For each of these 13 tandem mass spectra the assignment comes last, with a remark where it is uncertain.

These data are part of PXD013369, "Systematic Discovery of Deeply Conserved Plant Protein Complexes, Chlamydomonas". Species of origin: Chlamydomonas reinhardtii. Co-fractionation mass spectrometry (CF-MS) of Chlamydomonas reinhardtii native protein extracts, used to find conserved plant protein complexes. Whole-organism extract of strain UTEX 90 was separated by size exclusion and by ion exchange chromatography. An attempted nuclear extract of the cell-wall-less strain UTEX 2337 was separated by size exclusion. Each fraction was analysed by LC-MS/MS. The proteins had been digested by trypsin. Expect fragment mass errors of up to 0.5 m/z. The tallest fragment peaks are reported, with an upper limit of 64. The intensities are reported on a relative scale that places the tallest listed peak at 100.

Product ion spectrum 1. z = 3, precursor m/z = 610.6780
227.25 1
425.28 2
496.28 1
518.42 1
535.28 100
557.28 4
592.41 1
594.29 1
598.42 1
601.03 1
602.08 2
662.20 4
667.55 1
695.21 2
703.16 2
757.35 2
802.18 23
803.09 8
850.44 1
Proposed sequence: LIPEAAAKPISELAYSR via the M+1 peak
Assignment confidence: 85%
Protein match: Pseudouridine synthase I TruA alpha/beta domain-containing protein (CHLRE_02g086050v5, A0A2K3E0W3)
Ions assigned:
* 802.18 = y15^2
* 535.28 = y15^3
* 602.08 = b12-18^2

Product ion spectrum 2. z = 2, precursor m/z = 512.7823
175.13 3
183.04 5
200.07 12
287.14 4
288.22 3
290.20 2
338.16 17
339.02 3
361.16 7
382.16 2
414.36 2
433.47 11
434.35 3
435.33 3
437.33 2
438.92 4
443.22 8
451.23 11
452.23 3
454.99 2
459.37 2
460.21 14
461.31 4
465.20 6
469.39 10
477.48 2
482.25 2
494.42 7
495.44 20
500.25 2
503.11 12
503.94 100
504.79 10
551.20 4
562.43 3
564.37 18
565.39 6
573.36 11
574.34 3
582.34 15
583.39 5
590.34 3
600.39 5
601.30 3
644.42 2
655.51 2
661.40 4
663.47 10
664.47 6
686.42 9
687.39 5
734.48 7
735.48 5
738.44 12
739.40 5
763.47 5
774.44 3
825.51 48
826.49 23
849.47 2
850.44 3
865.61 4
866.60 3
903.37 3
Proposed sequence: SAMAVLLYR via the M+1 peak
Assignment confidence: 90%
Protein match: Uncharacterized protein (CHLRE_16g692400v5, A0A2K3CSH9)
Ions assigned:
* 175.13 = y1
* 338.16 = y2
* 451.23 = y3
* 564.37 = y4
* 663.47 = y5
* 734.48 = y6
* 865.61 = y7
* 433.47 = y7^2
* 290.20 = b3
* 361.16 = b4
* 460.21 = b5
* 573.36 = b6
* 686.42 = b7
* 849.47 = b8
* 503.11 = p-18^2
* 452.23 = y3 iso1
* 461.31 = b5 iso1
* 565.39 = y4 iso1
* 574.34 = b6 iso1
* 664.47 = y5 iso1
* 687.39 = b7 iso1

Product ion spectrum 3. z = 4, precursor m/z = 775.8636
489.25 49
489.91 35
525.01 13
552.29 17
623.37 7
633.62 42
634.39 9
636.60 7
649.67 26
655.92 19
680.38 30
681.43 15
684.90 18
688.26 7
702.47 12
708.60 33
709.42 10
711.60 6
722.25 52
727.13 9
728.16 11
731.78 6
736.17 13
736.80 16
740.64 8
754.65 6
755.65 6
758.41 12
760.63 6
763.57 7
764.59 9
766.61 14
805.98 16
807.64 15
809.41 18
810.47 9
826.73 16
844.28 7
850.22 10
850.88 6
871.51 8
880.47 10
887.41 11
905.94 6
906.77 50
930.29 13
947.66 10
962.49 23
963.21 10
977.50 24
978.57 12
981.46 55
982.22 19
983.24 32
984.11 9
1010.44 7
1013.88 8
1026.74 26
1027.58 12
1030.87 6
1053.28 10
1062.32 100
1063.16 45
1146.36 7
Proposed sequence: ASGPAGEDAGVKGAEDRPADAEAPAEGAGSFGGK via the M+1 peak
Assignment confidence: 99%
Protein match: Queuine tRNA-ribosyltransferase accessory subunit 2 (CHLRE_10g451000v5, A0A2K3DB64)
Ions assigned:
* 552.29 = y6
* 623.37 = y7
* 680.38 = y8
* 809.41 = y9
* 880.47 = y10
* 977.50 = y11
* 489.25 = y11^2
* 525.01 = y12^2
* 766.61 = y17^2
* 887.41 = y28^3
* 981.46 = y32^3
* 1026.74 = b22^2
* 1062.32 = b23^2
* 708.60 = b23^3
* 681.43 = y8 iso1
* 810.47 = y9 iso1
* 978.57 = y11 iso1

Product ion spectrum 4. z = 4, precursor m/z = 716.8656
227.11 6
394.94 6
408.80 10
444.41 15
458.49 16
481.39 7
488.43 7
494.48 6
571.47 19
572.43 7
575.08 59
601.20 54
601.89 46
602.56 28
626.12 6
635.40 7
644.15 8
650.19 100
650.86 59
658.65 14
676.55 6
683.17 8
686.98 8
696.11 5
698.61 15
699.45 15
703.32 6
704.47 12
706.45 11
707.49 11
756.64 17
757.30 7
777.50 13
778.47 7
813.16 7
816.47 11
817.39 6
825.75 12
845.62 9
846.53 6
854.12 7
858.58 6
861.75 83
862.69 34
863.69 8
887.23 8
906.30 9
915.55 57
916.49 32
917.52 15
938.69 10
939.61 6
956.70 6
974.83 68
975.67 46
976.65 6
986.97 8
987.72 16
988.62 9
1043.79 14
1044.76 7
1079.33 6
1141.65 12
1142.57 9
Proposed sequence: FGVM(ox)DHIVPEPLGGAHSDPLAAFPMIK via the M+2 peak
Assignment confidence: 98%
Protein match: acetyl-CoA carboxytransferase (CHLRE_12g519100v5, A8J646)
Ions assigned:
* 488.43 = y4
* 635.40 = y5
* 706.45 = y6
* 777.50 = y7
* 987.72 = y9
* 494.48 = y9^2
* 699.45 = y13^2
* 756.64 = y15^2
* 813.16 = y16^2
* 861.75 = y17^2
* 575.08 = y17^3
* 974.83 = y19^2
* 650.19 = y19^3
* 887.23 = y25^3
* 703.32 = b6
* 816.47 = b7
* 408.80 = b7^2
* 915.55 = b8
* 458.49 = b8^2
* 1141.65 = b10
* 571.47 = b10^2
* 676.55 = b12^2
* 938.69 = b18^2
* 986.97 = b19^2
* 658.65 = b19^3
* 1043.79 = b20^2
* 1079.33 = b21^2
* 778.47 = y7 iso1
* 817.39 = b7 iso1
* 916.49 = b8 iso1
* 988.62 = y9 iso1
* 1142.57 = b10 iso1

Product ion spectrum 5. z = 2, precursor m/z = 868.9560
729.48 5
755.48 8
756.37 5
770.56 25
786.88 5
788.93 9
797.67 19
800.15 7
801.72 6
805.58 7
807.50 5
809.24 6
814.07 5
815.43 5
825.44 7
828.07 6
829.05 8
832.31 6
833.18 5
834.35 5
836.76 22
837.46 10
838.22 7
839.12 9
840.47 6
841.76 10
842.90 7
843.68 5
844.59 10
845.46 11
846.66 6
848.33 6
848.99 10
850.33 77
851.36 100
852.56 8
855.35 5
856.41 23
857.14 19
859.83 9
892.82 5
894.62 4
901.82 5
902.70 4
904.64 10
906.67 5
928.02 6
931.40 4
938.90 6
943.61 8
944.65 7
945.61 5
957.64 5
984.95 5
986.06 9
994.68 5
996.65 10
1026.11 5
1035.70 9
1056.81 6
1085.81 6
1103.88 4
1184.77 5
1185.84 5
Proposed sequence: GPAYYQLVDEAVAALR via the M+1 peak
Assignment confidence: 55%
Ions assigned:
* 729.48 = y7
* 844.59 = y8
* 943.61 = y9

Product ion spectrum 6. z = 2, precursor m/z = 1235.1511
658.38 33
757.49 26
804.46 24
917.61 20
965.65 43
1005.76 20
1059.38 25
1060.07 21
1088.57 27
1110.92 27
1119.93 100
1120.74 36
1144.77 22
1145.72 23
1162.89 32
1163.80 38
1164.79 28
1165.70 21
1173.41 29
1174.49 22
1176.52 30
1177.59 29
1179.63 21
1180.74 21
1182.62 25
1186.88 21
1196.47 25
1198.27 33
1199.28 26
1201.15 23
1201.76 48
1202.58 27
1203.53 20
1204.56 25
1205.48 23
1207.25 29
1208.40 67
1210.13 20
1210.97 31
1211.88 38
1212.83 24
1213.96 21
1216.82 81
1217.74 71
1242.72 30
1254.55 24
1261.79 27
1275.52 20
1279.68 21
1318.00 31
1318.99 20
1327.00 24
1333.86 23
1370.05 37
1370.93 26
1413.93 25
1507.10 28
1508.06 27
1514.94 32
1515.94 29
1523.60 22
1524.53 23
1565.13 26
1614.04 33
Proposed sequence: none found

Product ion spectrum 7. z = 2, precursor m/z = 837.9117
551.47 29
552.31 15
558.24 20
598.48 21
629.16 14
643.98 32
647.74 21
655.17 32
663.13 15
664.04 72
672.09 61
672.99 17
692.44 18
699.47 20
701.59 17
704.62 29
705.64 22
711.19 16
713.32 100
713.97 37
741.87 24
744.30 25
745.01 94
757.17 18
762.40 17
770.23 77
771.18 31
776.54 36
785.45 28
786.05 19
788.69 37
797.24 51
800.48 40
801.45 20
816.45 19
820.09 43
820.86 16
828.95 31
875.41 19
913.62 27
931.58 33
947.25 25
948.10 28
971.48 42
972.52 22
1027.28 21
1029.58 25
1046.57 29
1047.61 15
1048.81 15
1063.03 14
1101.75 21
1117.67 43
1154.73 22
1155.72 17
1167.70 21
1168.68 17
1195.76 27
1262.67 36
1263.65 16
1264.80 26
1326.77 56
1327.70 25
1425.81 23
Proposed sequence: VSLIN(deam)NDRPNAMVGSS
Assignment confidence: 70%
Other contenders: VSLINN(deam)DRPNAMVGSS - 25%
Protein match: amidophosphoribosyltransferase (CHLRE_05g234638v5, A0A2K3DSL4)
Ions assigned (first sequence):
* 551.47 = y6
* 762.40 = y8
* 1262.67 = y12
* 745.01 = y14^2
* 788.69 = y15^2
* 913.62 = b8
* 1195.76 = b11
* 1326.77 = b12
* 664.04 = b12^2
* 1425.81 = b13
* 828.95 = p-18^2
* 1263.65 = y12 iso1
* 1327.70 = b12 iso1

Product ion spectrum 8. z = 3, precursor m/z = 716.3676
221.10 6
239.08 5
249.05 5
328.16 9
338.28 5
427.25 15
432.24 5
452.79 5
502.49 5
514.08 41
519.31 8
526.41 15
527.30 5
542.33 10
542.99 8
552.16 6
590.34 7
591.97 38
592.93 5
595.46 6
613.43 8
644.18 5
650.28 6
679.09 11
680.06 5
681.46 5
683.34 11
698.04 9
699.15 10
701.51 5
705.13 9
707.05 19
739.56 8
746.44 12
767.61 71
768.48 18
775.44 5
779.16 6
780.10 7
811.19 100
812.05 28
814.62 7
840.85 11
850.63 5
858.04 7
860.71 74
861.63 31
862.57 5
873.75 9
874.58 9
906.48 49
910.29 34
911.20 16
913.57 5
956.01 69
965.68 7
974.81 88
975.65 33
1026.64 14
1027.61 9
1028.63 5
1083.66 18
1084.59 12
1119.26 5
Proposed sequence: VVEVVSGDC(cam)VVVKDAASGAER via the M+1 peak
Assignment confidence: 99%
Protein match: Uncharacterized protein (CHLRE_11g477850v5, A0A2K3D8G2)
Ions assigned:
* 432.24 = y4
* 519.31 = y5
* 590.34 = y6
* 452.79 = y9^2
* 502.49 = y10^2
* 681.46 = y13^2
* 767.61 = y15^2
* 811.19 = y16^2
* 860.71 = y17^2
* 910.29 = y18^2
* 974.81 = y19^2
* 683.34 = y20^3
* 328.16 = b3
* 427.25 = b4
* 526.41 = b5
* 613.43 = b6
* 779.16 = b15^2
* 814.62 = b16^2
* 858.04 = b17^2
* 542.99 = y11-18^2
* 595.46 = b6-18
* 514.08 = b10-18^2
* 527.30 = b5 iso1

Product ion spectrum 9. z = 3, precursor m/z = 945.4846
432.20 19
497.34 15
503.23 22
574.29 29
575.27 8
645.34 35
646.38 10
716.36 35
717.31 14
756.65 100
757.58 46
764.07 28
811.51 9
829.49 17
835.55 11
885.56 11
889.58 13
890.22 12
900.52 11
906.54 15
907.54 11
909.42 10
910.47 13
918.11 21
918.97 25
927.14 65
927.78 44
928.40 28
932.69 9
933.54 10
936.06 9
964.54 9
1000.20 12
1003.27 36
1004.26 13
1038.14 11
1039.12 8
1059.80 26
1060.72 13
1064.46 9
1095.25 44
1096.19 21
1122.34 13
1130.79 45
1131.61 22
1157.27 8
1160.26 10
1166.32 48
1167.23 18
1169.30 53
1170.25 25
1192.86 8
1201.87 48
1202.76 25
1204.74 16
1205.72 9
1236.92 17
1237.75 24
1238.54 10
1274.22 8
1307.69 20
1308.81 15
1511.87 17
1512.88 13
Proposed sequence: AVAALAPQLAGTGDAPLDADDALAAAAAADR via the M+1 peak
Assignment confidence: 99%
Protein match: Uncharacterized protein (CHLRE_03g148300v5, A0A2K3DVI2)
Ions assigned:
* 432.20 = y4
* 503.23 = y5
* 574.29 = y6
* 645.34 = y7
* 716.36 = y8
* 829.49 = y9
* 900.52 = y10
* 764.07 = y16^2
* 885.56 = y19^2
* 936.06 = y20^2
* 964.54 = y21^2
* 1000.20 = y22^2
* 1169.30 = y25^2
* 1204.74 = y26^2
* 497.34 = b6
* 835.55 = b9
* 906.54 = b10
* 1064.46 = b12
* 1307.69 = b15
* 1003.27 = b22^2
* 1059.80 = b23^2
* 1095.25 = b24^2
* 1130.79 = b25^2
* 1166.32 = b26^2
* 1201.87 = b27^2
* 927.14 = y20-18^2
* 889.58 = b10-17
* 1157.27 = b26-18^2
* 1192.86 = b27-18^2
* 575.27 = y6 iso1
* 646.38 = y7 iso1
* 717.31 = y8 iso1
* 1308.81 = b15 iso1

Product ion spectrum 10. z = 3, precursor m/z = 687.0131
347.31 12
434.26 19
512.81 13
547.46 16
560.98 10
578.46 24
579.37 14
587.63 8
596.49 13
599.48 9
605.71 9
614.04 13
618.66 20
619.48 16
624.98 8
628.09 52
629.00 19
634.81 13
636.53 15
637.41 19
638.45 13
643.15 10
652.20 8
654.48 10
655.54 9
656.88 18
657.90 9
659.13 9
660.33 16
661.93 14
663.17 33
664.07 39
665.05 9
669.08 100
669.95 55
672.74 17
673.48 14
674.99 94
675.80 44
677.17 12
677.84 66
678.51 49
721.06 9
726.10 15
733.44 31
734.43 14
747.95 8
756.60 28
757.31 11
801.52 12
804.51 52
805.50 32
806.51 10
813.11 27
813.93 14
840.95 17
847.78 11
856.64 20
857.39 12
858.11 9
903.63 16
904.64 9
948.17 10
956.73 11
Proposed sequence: EASHPPYIEMVADAISSLK via the M+1 peak
Assignment confidence: 99%
Protein match: Uncharacterized protein (CHLRE_13g567450v5, A8HRZ0)
Ions assigned:
* 347.31 = y3
* 434.26 = y4
* 547.46 = y5
* 733.44 = y7
* 804.51 = y8
* 903.63 = y9
* 512.81 = b9^2
* 578.46 = b10^2
* 628.09 = b11^2
* 663.17 = b12^2
* 756.60 = b14^2
* 813.11 = b15^2
* 856.64 = b16^2
* 734.43 = y7 iso1
* 805.50 = y8 iso1
* 904.64 = y9 iso1

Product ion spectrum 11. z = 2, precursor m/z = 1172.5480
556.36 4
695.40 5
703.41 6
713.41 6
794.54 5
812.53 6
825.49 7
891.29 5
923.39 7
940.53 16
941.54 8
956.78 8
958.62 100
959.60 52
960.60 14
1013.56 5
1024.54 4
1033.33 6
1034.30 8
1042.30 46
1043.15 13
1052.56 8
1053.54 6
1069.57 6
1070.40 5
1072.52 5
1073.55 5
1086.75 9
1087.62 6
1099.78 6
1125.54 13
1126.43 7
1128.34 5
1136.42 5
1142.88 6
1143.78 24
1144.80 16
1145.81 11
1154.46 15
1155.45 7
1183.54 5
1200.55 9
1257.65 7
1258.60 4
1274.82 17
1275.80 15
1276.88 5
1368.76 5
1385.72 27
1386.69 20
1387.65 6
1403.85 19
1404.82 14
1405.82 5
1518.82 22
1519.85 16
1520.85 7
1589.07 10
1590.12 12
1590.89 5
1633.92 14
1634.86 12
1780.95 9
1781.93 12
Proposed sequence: FIGNMFDDEMGKPGTFFYVK via the M+1 peak
Assignment confidence: 98%
Protein match: Phosphoglycerate dehydrogenase (CHLRE_07g344550v5, A0A2K3DKU5)
Ions assigned:
* 556.36 = y4
* 703.41 = y5
* 958.62 = y8
* 1086.75 = y9
* 1143.78 = y10
* 1274.82 = y11
* 1403.85 = y12
* 1518.82 = y13
* 1633.92 = y14
* 1780.95 = y15
* 891.29 = y15^2
* 956.78 = y16^2
* 1013.56 = y17^2
* 1042.30 = y18^2
* 825.49 = b7
* 940.53 = b8
* 1069.57 = b9
* 1200.55 = b10
* 1257.65 = b11
* 1385.72 = b12
* 923.39 = b8-17
* 1052.56 = b9-17
* 1183.54 = b10-17
* 1368.76 = b12-17
* 941.54 = b8 iso1
* 959.60 = y8 iso1
* 1053.54 = b9-17 iso1
* 1070.40 = b9 iso1
* 1087.62 = y9 iso1
* 1144.80 = y10 iso1
* 1258.60 = b11 iso1
* 1275.80 = y11 iso1
* 1386.69 = b12 iso1
* 1404.82 = y12 iso1
* 1519.85 = y13 iso1
* 1634.86 = y14 iso1
* 1781.93 = y15 iso1

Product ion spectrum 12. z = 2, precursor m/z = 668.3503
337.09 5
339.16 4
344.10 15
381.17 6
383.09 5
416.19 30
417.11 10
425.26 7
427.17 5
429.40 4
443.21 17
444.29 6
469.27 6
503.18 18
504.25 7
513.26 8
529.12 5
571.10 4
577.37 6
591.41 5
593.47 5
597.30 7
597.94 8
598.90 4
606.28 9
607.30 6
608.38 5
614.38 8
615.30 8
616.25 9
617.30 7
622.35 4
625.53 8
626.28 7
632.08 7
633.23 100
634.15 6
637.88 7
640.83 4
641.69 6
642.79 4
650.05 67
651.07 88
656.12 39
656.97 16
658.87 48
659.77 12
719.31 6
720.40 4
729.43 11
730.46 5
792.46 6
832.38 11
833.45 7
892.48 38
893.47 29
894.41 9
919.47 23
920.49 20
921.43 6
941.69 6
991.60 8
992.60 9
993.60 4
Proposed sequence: DDLVYILSGPDK via the M+1 peak
Assignment confidence: 99%
Protein match: KOW domain-containing protein (CHLRE_07g330450v5, A0A2K3DJU3)
Ions assigned:
* 416.19 = y4
* 503.18 = y5
* 616.25 = y6
* 729.43 = y7
* 892.48 = y8
* 991.60 = y9
* 344.10 = b3
* 443.21 = b4
* 606.28 = b5
* 719.31 = b6
* 832.38 = b7
* 919.47 = b8
* 425.26 = b4-18
* 658.87 = p-18^2
* 417.11 = y4 iso1
* 444.29 = b4 iso1
* 504.25 = y5 iso1
* 730.46 = y7 iso1
* 833.45 = b7 iso1

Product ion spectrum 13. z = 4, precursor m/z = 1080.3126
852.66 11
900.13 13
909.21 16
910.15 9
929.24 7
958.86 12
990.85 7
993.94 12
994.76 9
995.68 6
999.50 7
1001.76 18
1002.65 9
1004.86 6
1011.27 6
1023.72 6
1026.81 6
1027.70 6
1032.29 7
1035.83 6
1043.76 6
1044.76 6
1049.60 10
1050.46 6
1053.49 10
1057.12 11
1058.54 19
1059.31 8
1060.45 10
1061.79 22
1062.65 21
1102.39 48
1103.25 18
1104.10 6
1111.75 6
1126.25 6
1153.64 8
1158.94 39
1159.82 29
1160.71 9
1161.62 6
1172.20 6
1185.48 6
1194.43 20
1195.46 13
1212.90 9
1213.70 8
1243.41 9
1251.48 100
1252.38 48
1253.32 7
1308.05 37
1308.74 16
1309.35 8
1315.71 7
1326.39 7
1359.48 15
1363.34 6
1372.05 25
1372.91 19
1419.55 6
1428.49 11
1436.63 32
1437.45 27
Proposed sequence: LTAFKPFPSAADSLEQINAISEANLTDELKNFLEQNLPK via the M+1 peak
Assignment confidence: 35%
Other contenders: LTAFKPFPSAADSLEQINAISEANLTDELKNFLEQN(deam)LPK - 20%; LTAFKPFPSAADSLEQINAISEANLTDELKN(deam)FLEQNLPK - 15%; LTAFKPFPSAADSLEQIN(deam)AISEANLTDELKNFLEQNLPK - 5%
Ions assigned (first sequence):
* 1158.94 = y20^2
* 1194.43 = y21^2
* 1251.48 = y22^2
* 1308.05 = y23^2
* 1372.05 = y24^2
* 1436.63 = y25^2
* 1060.45 = b10
* 852.66 = b16^2
* 1001.76 = b19^2
* 1058.54 = b20^2 or y18^2
* 1102.39 = y9 or y19^2